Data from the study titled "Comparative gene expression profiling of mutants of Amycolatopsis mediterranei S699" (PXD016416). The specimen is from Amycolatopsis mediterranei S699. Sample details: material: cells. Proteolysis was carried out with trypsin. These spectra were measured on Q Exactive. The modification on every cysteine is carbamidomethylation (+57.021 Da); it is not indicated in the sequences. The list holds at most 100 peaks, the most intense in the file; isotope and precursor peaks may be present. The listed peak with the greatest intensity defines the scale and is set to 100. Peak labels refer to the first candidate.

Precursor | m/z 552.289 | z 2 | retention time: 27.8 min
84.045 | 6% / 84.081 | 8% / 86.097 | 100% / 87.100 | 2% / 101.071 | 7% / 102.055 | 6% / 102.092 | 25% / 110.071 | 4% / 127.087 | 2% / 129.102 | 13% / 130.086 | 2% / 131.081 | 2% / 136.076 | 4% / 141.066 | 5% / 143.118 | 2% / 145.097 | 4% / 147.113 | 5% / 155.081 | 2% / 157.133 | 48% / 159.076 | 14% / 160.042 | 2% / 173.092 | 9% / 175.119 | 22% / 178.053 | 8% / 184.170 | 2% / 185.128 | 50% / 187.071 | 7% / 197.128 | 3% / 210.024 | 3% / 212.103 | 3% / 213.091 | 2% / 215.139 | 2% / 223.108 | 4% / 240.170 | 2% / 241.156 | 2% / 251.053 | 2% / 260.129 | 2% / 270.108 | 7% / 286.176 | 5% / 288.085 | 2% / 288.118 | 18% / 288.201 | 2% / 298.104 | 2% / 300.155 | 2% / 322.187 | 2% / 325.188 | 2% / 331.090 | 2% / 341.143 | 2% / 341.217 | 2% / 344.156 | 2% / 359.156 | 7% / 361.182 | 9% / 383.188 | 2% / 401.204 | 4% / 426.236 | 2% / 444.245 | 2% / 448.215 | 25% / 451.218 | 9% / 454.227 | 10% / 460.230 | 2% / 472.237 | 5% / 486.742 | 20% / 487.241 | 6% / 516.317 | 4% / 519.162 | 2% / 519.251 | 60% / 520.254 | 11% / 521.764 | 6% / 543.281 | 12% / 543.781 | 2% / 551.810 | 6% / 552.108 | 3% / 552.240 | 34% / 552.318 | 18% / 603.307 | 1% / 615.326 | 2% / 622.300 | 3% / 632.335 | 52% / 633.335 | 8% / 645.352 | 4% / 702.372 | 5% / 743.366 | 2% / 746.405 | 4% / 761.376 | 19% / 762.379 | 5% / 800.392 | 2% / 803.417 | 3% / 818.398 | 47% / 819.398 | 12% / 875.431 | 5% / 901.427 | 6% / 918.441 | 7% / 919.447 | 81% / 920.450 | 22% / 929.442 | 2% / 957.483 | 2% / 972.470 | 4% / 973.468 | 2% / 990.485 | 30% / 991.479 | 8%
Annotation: 86.097 immonium L/I, 919.447 y9, 519.251 y5, 632.335 y6, 185.128 b2, 157.133 a2, 818.398 y8, 990.485 y10, 448.215 y4, 920.450 y9 iso1, 175.119 y1, 486.742 y10-H2O^2, 761.376 y7, 288.118 int(TGE), 159.076 int(TG), 543.281 prec-H2O^2, 819.398 y8 iso1, 520.254 y5 iso1, 454.227 b5-H2O, 173.092 int(AT), 451.218 y9-H2O^2, 361.182 y3, 633.335 y6 iso1, 187.071 int(GE), 270.108 int(TGE-H2O), 359.156 int(ATGE), 102.055 immonium E, 487.241 y10-H2O^2 iso1, 84.045 immonium E-H2O, 901.427 y9-H2O, 472.237 b5, 762.379 y7 iso1, 286.176 b3, 141.066 int(TG-H2O), 401.204 int(TGEI), 972.470 y10-H2O, 145.097 int(AT-CO), 444.245 a5, 973.468 y10-H2O iso1, 543.781 prec-H2O^2 iso1, 87.100 immonium L/I iso1, 300.155 int(GEI), 800.392 y8-H2O, 131.081 int(TG-CO), 325.188 b4-H2O, 155.081 int(AT-H2O), 260.129 y5^2, 460.230 y9^2, 344.156 y3-NH3, 743.366 y7-H2O
Candidate: IATGEIASGER (confidence 0.99)
Mods: none | Monoisotopic mass: 1102.5619 Da | Bonds covered: 9 of 10 | Observed mass: 1102.563 Da | Residues whose order the peaks leave open: G9-E10